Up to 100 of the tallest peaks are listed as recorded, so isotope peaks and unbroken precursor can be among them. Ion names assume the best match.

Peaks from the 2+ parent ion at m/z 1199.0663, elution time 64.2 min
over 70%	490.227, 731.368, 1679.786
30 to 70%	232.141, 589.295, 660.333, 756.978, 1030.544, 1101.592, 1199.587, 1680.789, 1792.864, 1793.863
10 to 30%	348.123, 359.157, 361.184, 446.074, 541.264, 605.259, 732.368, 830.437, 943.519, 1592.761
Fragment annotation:
232.141	y2
361.184	y3
490.227	y4
589.295	y5
660.333	y6
731.368	y7
830.437	y8
943.519	y9
1101.592	y11
1592.761	y15
1679.786	y16
1792.864	y17
359.157	b4
605.259	b6
541.264	b6-CH4SO
348.123	int AEM[Oxidation]
732.368	y7 isotope
1680.789	y16 isotope
1793.863	y17 isotope
Match: SAAEM[Oxidation]VLSDDNFASIVAAVEEGR - confident
Elemental formula: C100H161N27O39S
Monoisotopic mass: 2396.1166 Da
Precursor error: +0.6 ppm
Matched intensity: 77%
Backbone bonds with an ion: 13 of 22
Protein's organism: Homo sapiens
Neutral mass: 2396.118 Da

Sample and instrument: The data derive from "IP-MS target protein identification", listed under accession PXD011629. Conditions of this sample: material: SDS-PAGE gel band of immunoprecipitate; treatment: immunoprecipitation with monoclonal antibody; extract: antibody pull-down, in-gel digest. Proteins were digested with trypsin. MS/MS fragmentation: HCD.